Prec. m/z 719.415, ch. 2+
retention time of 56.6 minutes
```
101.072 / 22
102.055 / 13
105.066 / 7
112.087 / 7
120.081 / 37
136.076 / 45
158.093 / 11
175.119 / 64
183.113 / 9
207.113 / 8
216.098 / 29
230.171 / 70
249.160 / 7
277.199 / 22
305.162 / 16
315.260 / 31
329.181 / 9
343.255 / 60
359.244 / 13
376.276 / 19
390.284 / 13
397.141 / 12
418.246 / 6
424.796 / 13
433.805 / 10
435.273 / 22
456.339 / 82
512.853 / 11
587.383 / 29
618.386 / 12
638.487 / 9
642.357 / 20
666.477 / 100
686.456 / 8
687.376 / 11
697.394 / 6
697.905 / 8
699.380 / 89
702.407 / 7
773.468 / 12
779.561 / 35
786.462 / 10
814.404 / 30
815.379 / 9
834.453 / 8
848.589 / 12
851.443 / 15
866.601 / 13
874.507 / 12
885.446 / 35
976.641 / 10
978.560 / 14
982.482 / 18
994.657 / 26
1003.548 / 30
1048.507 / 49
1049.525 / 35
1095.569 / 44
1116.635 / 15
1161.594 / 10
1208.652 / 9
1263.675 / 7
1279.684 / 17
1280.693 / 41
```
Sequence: [TMT6plex]-ILMWTELFR (prob. 0.99)
Molecular formula: C66[13C]4H109N14[15N]O15S | Calculated mass: 1436.8053 Da | Matched intensity: 39% | Bond coverage: 7 of 8 | Organism: Rattus norvegicus
Ion assignments: 456.34 -> b2, 230.17 -> cleaved tag, 175.12 -> y1, 343.26 -> b1, 1095.57 -> y8, 120.08 -> imm(F), 315.26 -> a1, 1003.55 -> b6, 587.38 -> b3, 435.27 -> y3, 982.48 -> y7, 305.16 -> y2-NH3, 1116.64 -> b7, 851.44 -> y6, 102.06 -> imm(E), 874.51 -> b5, 158.09 -> y1-NH3, 112.09 -> imm(R-NH3), 418.25 -> y3-NH3

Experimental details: Source species: Rattus norvegicus. The sample: material: adenohypophysis; multiplexed conditions: negative control and GnRH (gonadorelin) treated. The protein sample was treated with trypsin for digestion. Measured on Q Exactive HF (HCD).